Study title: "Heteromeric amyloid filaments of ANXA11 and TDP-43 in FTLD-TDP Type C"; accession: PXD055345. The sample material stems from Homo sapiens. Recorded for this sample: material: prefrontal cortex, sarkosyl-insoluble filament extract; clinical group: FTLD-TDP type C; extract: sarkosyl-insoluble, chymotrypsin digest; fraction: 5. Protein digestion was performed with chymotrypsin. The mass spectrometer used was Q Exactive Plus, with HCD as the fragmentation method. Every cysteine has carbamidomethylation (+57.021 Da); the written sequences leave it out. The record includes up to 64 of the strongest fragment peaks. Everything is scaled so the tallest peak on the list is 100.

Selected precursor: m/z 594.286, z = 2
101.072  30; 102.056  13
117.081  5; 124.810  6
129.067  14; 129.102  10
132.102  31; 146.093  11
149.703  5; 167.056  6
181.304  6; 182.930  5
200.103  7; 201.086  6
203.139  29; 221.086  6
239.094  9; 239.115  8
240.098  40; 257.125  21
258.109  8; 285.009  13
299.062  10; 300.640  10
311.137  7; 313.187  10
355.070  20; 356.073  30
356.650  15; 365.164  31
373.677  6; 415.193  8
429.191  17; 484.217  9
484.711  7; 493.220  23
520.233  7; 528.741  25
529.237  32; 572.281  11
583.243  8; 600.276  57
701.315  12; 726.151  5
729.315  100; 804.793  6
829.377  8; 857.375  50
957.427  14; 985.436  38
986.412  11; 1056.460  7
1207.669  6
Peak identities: 132.102 = y1, 203.139 = y2, 415.193 = b3, 529.237 = b4, 600.276 = b5, 300.640 = b5²⁺, 729.315 = b6, 365.164 = b6²⁺, 857.375 = b7, 429.191 = b7²⁺, 985.436 = b8, 493.220 = b8²⁺, 528.741 = b9²⁺, 313.187 = y3-H2O, 583.243 = b5-NH3, 356.650 = b6-NH3²⁺, 484.217 = b8-H2O²⁺, 484.711 = b8-NH3²⁺, 572.281 = a5, 829.377 = a7, 200.103 = int. QA, 201.086 = int. AE, 240.098 = int. EQ-H2O, 257.125 = int. QQ, 258.109 = int. EQ, 101.072 = imm(Q), 102.056 = imm(E)
Rank 1: REENAEQQAL (confidence 0.99)
PTMs: none; Formula: C47H78N16O20; Monoisotopic mass: 1186.5578 Da; Bonds covered: 7 of 9; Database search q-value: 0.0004; Neutral mass: 1186.557 Da